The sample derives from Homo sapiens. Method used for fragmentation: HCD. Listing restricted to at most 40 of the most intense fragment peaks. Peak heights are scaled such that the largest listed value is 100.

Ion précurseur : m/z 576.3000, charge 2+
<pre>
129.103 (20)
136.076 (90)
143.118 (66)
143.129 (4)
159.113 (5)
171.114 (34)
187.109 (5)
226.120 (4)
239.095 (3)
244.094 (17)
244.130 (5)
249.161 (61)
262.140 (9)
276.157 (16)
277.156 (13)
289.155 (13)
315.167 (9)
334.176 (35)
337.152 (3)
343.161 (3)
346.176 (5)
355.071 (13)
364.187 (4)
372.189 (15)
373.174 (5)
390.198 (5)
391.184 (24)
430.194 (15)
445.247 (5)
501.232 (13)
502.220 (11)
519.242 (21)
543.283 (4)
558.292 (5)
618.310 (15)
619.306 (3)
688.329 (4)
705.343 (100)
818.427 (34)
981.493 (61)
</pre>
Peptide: AVYISVQDKE
P(correct): 90%
PTMs: none; Chemical formula: C51H82N12O18; Mass error: -1.4 ppm; Explained intensity: 88%; Backbone bonds with an ion: 7 of 9; Precursor neutral mass: 1150.585 Da; Order not shown by the fragments: A1-V2, K9-E10
Peak identities: 276.157 [y2], 391.184 [y3], 519.242 [y4], 618.310 [y5], 705.343 [y6], 818.427 [y7], 981.493 [y8], 171.114 [b2], 334.176 [b3], 373.174 [y3-H2O], 501.232 [y4-H2O], 502.220 [y4-NH3], 143.118 [a2], 159.113 [int(SV-CO)], 187.109 [int(SV)], 244.094 [int(QD)], 244.130 [int(DK)], 249.161 [int(YI-CO)], 277.156 [int(YI)], 315.167 [int(SVQ)], 343.161 [int(VQD)], 346.176 [int(YIS-H2O)], 364.187 [int(YIS)], 372.189 [int(QDK)], 430.194 [int(SVQD)], 136.076 [imm(Y)]